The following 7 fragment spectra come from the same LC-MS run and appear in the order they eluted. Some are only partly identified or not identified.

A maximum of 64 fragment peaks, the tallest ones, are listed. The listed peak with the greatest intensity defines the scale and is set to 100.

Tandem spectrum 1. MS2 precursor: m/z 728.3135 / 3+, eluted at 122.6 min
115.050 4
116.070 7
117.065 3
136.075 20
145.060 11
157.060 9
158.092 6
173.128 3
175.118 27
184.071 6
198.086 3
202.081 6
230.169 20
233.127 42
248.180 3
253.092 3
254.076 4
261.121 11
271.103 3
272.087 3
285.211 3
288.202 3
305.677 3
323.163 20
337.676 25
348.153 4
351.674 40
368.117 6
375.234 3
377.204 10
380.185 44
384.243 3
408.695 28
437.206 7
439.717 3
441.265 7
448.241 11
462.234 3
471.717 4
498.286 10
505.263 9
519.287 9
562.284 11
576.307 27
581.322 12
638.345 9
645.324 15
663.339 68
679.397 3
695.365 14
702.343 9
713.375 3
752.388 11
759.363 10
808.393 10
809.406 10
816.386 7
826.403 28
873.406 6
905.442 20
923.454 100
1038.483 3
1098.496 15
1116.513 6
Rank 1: [+229.1629]-M[+15.9949]AGGT[+79.9663]GGGGSSDPYSGGSSLR
Probability correct: 0.99
Competing matches: none found
Marked peaks:
115.050 4 internal GG
116.070 7 n/a
117.065 3 internal GS-CO
136.075 20 imm. Y
145.060 11 internal GS
157.060 9 n/a
158.092 6 y1-NH3
173.128 3 n/a
175.118 27 y1
184.071 6 internal GGS-H2O
198.086 3 n/a
202.081 6 internal GGS
230.169 20 cleaved tag
233.127 42 internal PY-CO
248.180 3 n/a
253.092 3 n/a
254.076 4 n/a
261.121 11 internal PY
271.103 3 n/a
272.087 3 n/a
285.211 3 n/a
288.202 3 y2
305.677 3 n/a
323.163 20 n/a
337.676 25 n/a
348.153 4 internal PYS
351.674 40 n/a
368.117 6 n/a
375.234 3 y3
377.204 10 b1
380.185 44 n/a
384.243 3 b2-CH4SO
408.695 28 n/a
437.206 7 n/a
439.717 3 n/a
441.265 7 b3-CH4SO
448.241 11 b2
462.234 3 y9++
471.717 4 n/a
498.286 10 b4-CH4SO
505.263 9 b3
519.287 9 y5
562.284 11 b4
576.307 27 y6
581.322 12 n/a
638.345 9 n/a
645.324 15 b5-H3PO4
663.339 68 y7
679.397 3 n/a
695.365 14 n/a
702.343 9 b6-H3PO4
713.375 3 n/a
752.388 11 n/a
759.363 10 b7-H3PO4
808.393 10 y8-H2O
809.406 10 n/a
816.386 7 b8-H3PO4
826.403 28 y8
873.406 6 b9-H3PO4
905.442 20 y9-H2O
923.454 100 y9
1038.483 3 y10
1098.496 15 n/a
1116.513 6 n/a

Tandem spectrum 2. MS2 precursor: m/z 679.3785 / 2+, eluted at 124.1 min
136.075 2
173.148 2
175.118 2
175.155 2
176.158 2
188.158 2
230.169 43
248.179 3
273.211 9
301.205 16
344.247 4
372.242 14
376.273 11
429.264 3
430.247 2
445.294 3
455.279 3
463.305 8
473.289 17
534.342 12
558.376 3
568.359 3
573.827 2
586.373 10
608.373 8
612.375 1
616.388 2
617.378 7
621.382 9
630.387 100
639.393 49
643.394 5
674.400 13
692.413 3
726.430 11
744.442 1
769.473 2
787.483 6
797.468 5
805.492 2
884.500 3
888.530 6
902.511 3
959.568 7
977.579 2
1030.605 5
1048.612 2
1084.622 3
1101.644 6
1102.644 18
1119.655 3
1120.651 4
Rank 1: [+229.1629]-AATLGT[+79.9663]ASK[+229.1629]
Probability correct: 0.98
Competing matches: none found
Marked peaks:
136.075 2 n/a
173.148 2 n/a
175.118 2 n/a
175.155 2 n/a
176.158 2 n/a
188.158 2 n/a
230.169 43 cleaved tag
248.179 3 n/a
273.211 9 a1
301.205 16 b1
344.247 4 a2
372.242 14 b2
376.273 11 y1
429.264 3 n/a
430.247 2 n/a
445.294 3 a3
455.279 3 b3-H2O
463.305 8 y2
473.289 17 b3
534.342 12 y3
558.376 3 a4
568.359 3 b4-H2O
573.827 2 n/a
586.373 10 b4
608.373 8 n/a
612.375 1 n/a
616.388 2 n/a
617.378 7 y4-H3PO4
621.382 9 n/a
630.387 100 prec-H3PO4++
639.393 49 n/a
643.394 5 b5
674.400 13 y5-H3PO4
692.413 3 n/a
726.430 11 b6-H3PO4
744.442 1 n/a
769.473 2 n/a
787.483 6 y6-H3PO4
797.468 5 b7-H3PO4
805.492 2 n/a
884.500 3 b8-H3PO4
888.530 6 y7-H3PO4
902.511 3 n/a
959.568 7 y8-H3PO4
977.579 2 n/a
1030.605 5 n/a
1048.612 2 n/a
1084.622 3 n/a
1101.644 6 n/a
1102.644 18 n/a
1119.655 3 n/a
1120.651 4 n/a

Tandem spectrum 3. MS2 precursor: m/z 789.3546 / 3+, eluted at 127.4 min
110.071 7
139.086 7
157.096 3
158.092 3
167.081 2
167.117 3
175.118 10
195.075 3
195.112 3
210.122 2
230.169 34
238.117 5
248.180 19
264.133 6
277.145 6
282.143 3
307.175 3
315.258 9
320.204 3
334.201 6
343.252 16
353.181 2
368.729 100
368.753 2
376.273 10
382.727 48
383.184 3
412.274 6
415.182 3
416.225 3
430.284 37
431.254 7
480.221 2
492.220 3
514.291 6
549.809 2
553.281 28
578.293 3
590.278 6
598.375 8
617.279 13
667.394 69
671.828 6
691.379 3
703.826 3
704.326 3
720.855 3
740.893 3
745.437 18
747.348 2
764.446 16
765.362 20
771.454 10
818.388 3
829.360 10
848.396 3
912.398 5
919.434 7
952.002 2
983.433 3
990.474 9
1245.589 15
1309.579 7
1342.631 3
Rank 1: [+229.1629]-ISPAS[+79.9663]PPPSAAAT[+79.9663]PDHSM[+15.9949]AR
Probability correct: 0.99
Competing matches: none found
Marked peaks:
110.071 7 imm. H
139.086 7 n/a
157.096 3 n/a
158.092 3 y1-NH3
167.081 2 n/a
167.117 3 n/a
175.118 10 y1
195.075 3 n/a
195.112 3 n/a
210.122 2 n/a
230.169 34 cleaved tag
238.117 5 n/a
248.180 19 n/a
264.133 6 internal PPS-H2O
277.145 6 n/a
282.143 3 internal PPS
307.175 3 n/a
315.258 9 a1
320.204 3 n/a
334.201 6 n/a
343.252 16 b1
353.181 2 internal PPSA
368.729 100 n/a
368.753 2 n/a
376.273 10 n/a
382.727 48 n/a
383.184 3 y7-CH4SO++
412.274 6 b2-H2O
415.182 3 y7++
416.225 3 y4-CH4SO
430.284 37 b2
431.254 7 n/a
480.221 2 y4
492.220 3 y9-H3PO4++
514.291 6 n/a
549.809 2 n/a
553.281 28 y5-CH4SO
578.293 3 n/a
590.278 6 n/a
598.375 8 b4
617.279 13 y5
667.394 69 b5-H3PO4
671.828 6 n/a
691.379 3 n/a
703.826 3 y14-H3PO4++
704.326 3 y14-H3PO4++ 13C
720.855 3 n/a
740.893 3 n/a
745.437 18 n/a
747.348 2 n/a
764.446 16 b6-H3PO4
765.362 20 y7-CH4SO
771.454 10 n/a
818.388 3 n/a
829.360 10 y7
848.396 3 n/a
912.398 5 y8-H3PO4
919.434 7 n/a
952.002 2 n/a
983.433 3 y9-H3PO4
990.474 9 n/a
1245.589 15 n/a
1309.579 7 y13-H3PO4
1342.631 3 n/a

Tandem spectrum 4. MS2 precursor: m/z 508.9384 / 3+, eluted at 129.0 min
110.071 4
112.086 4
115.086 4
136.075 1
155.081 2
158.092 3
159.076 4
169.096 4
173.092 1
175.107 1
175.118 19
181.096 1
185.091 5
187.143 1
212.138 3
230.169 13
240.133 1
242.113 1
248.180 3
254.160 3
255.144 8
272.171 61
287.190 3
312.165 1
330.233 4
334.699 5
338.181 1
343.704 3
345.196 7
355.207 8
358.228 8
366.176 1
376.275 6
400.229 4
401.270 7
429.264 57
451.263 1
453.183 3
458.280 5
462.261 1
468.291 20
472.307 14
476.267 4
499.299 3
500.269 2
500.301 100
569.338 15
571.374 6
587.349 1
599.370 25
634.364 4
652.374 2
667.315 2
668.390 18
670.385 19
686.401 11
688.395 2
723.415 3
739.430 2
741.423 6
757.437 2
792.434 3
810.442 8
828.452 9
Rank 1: [+229.1629]-GAAAVSATTIT[+79.9663]PR
Probability correct: 0.99
Competing matches: none found
Marked peaks:
110.071 4 n/a
112.086 4 imm. R-NH3
115.086 4 n/a
136.075 1 n/a
155.081 2 internal AT-H2O
158.092 3 y1-NH3
159.076 4 internal SA
169.096 4 n/a
173.092 1 internal AT
175.107 1 n/a
175.118 19 y1
181.096 1 n/a
185.091 5 n/a
187.143 1 n/a
212.138 3 n/a
230.169 13 cleaved tag
240.133 1 n/a
242.113 1 n/a
248.180 3 n/a
254.160 3 y2-H2O
255.144 8 y2-NH3
272.171 61 y2
287.190 3 b1
312.165 1 n/a
330.233 4 a2
334.699 5 n/a
338.181 1 n/a
343.704 3 n/a
345.196 7 n/a
355.207 8 y3-H3PO4
358.228 8 b2
366.176 1 n/a
376.275 6 n/a
400.229 4 n/a
401.270 7 a3
429.264 57 b3
451.263 1 n/a
453.183 3 y3
458.280 5 n/a
462.261 1 n/a
468.291 20 y4-H3PO4
472.307 14 a4
476.267 4 n/a
499.299 3 n/a
500.269 2 n/a
500.301 100 b4
569.338 15 y5-H3PO4
571.374 6 a5
587.349 1 n/a
599.370 25 b5
634.364 4 n/a
652.374 2 n/a
667.315 2 y5
668.390 18 b6-H2O
670.385 19 y6-H3PO4
686.401 11 b6
688.395 2 n/a
723.415 3 n/a
739.430 2 b7-H2O
741.423 6 y7-H3PO4
757.437 2 b7
792.434 3 n/a
810.442 8 n/a
828.452 9 y8-H3PO4

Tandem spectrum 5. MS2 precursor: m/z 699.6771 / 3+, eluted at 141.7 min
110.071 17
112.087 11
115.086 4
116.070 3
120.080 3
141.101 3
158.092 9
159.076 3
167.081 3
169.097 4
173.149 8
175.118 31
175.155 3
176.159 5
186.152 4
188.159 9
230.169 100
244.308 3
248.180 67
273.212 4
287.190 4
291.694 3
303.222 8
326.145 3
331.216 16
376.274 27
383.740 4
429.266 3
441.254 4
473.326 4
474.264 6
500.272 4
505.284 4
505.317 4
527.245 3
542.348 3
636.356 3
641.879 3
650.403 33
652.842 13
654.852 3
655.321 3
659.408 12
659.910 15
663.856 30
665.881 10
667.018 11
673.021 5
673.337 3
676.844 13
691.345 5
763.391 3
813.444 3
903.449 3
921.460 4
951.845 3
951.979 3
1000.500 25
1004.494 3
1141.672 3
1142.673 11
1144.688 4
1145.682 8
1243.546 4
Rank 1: [+229.1629]-TSS[+79.9663]ADGLRPAASAELGER
Probability correct: 0.45
Competing matches: [+229.1629]-TS[+79.9663]SADGLRPAASAELGER 0.40
The site of the modification is ambiguous.
Marked peaks under the best match:
110.071 17 n/a
112.087 11 imm. R-NH3
115.086 4 n/a
116.070 3 n/a
120.080 3 n/a
141.101 3 n/a
158.092 9 y1-NH3
159.076 3 n/a
167.081 3 n/a
169.097 4 n/a
173.149 8 n/a
175.118 31 y1
175.155 3 n/a
176.159 5 n/a
186.152 4 n/a
188.159 9 n/a
230.169 100 cleaved tag
244.308 3 n/a
248.180 67 n/a
273.212 4 n/a
287.190 4 n/a
291.694 3 n/a
303.222 8 a1
326.145 3 n/a
331.216 16 b1
376.274 27 n/a
383.740 4 n/a
429.266 3 n/a
441.254 4 n/a
473.326 4 n/a
474.264 6 y4
500.272 4 b8-H3PO4++
505.284 4 n/a
505.317 4 n/a
527.245 3 internal PAASAE
542.348 3 n/a
636.356 3 n/a
641.879 3 n/a
650.403 33 n/a
652.842 13 n/a
654.852 3 y13-H2O++
655.321 3 n/a
659.408 12 n/a
659.910 15 n/a
663.856 30 y13++
665.881 10 n/a
667.018 11 prec-H3PO4+++
673.021 5 n/a
673.337 3 b5-H3PO4
676.844 13 n/a
691.345 5 n/a
763.391 3 b14-H3PO4++
813.444 3 n/a
903.449 3 y9
921.460 4 n/a
951.845 3 n/a
951.979 3 n/a
1000.500 25 y10
1004.494 3 n/a
1141.672 3 n/a
1142.673 11 n/a
1144.688 4 n/a
1145.682 8 n/a
1243.546 4 n/a

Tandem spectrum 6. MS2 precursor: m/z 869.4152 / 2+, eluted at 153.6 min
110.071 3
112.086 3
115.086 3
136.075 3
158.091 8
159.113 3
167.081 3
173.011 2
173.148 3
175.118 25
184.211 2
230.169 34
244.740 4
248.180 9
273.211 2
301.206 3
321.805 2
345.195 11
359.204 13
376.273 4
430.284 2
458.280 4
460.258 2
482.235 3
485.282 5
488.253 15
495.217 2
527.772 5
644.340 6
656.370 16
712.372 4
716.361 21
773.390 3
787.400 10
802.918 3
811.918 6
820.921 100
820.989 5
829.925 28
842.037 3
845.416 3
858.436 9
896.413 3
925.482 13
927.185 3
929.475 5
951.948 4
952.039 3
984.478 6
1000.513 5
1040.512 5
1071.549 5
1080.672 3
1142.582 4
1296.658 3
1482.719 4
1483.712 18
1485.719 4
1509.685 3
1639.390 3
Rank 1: [+229.1629]-DIADEAAS[+79.9663]PPISSR
Probability correct: 0.90
Competing matches: none found
Marked peaks:
110.071 3 n/a
112.086 3 imm. R-NH3
115.086 3 n/a
136.075 3 n/a
158.091 8 y1-NH3
159.113 3 n/a
167.081 3 n/a
173.011 2 n/a
173.148 3 n/a
175.118 25 y1
184.211 2 n/a
230.169 34 cleaved tag
244.740 4 n/a
248.180 9 n/a
273.211 2 n/a
301.206 3 n/a
321.805 2 n/a
345.195 11 b1
359.204 13 n/a
376.273 4 n/a
430.284 2 a2
458.280 4 b2
460.258 2 n/a
482.235 3 n/a
485.282 5 n/a
488.253 15 n/a
495.217 2 n/a
527.772 5 n/a
644.340 6 b4
656.370 16 y6
712.372 4 n/a
716.361 21 n/a
773.390 3 b5
787.400 10 n/a
802.918 3 n/a
811.918 6 n/a
820.921 100 n/a
820.989 5 n/a
829.925 28 n/a
842.037 3 n/a
845.416 3 n/a
858.436 9 n/a
896.413 3 n/a
925.482 13 n/a
927.185 3 n/a
929.475 5 n/a
951.948 4 n/a
952.039 3 n/a
984.478 6 b8-H3PO4
1000.513 5 n/a
1040.512 5 n/a
1071.549 5 n/a
1080.672 3 n/a
1142.582 4 n/a
1296.658 3 n/a
1482.719 4 n/a
1483.712 18 n/a
1485.719 4 n/a
1509.685 3 n/a
1639.390 3 n/a

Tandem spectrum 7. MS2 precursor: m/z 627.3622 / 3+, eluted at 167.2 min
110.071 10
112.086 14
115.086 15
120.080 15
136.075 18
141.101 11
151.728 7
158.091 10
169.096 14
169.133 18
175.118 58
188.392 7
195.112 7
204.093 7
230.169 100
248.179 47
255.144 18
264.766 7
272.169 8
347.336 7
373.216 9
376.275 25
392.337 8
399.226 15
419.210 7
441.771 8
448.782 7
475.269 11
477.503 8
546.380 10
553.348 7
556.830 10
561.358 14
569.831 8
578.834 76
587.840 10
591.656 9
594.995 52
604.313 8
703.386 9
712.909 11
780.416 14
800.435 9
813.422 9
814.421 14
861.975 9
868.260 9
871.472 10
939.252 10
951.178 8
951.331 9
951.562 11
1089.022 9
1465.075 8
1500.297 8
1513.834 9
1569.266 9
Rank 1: [+229.1629]-ANRPELVAPVFNAPR
Probability correct: 0.99
Competing matches: none found
Marked peaks:
110.071 10 n/a
112.086 14 imm. R-NH3
115.086 15 n/a
120.080 15 imm. F
136.075 18 n/a
141.101 11 n/a
151.728 7 n/a
158.091 10 y1-NH3
169.096 14 n/a
169.133 18 n/a
175.118 58 y1
188.392 7 n/a
195.112 7 n/a
204.093 7 n/a
230.169 100 cleaved tag
248.179 47 n/a
255.144 18 y2-NH3
264.766 7 n/a
272.169 8 y2
347.336 7 n/a
373.216 9 n/a
376.275 25 n/a
392.337 8 n/a
399.226 15 b5++
419.210 7 n/a
441.771 8 n/a
448.782 7 n/a
475.269 11 n/a
477.503 8 n/a
546.380 10 n/a
553.348 7 b3-H2O
556.830 10 n/a
561.358 14 n/a
569.831 8 n/a
578.834 76 n/a
587.840 10 n/a
591.656 9 n/a
594.995 52 n/a
604.313 8 y5
703.386 9 y6
712.909 11 n/a
780.416 14 b5-NH3
800.435 9 y7
813.422 9 n/a
814.421 14 n/a
861.975 9 n/a
868.260 9 n/a
871.472 10 y8
939.252 10 n/a
951.178 8 n/a
951.331 9 n/a
951.562 11 n/a
1089.022 9 n/a
1465.075 8 n/a
1500.297 8 n/a
1513.834 9 n/a
1569.266 9 n/a

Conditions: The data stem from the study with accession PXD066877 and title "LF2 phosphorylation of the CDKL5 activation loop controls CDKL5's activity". This sample is of Chlamydomonas reinhardtii origin. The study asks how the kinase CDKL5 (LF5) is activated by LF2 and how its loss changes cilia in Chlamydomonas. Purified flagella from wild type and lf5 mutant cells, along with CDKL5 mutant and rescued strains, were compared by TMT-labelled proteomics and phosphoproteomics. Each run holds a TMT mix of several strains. Conditions of this sample: method: TMT 6-plex, Q Exactive Plus. Proteolysis was carried out with trypsin. Fragmentation = HCD.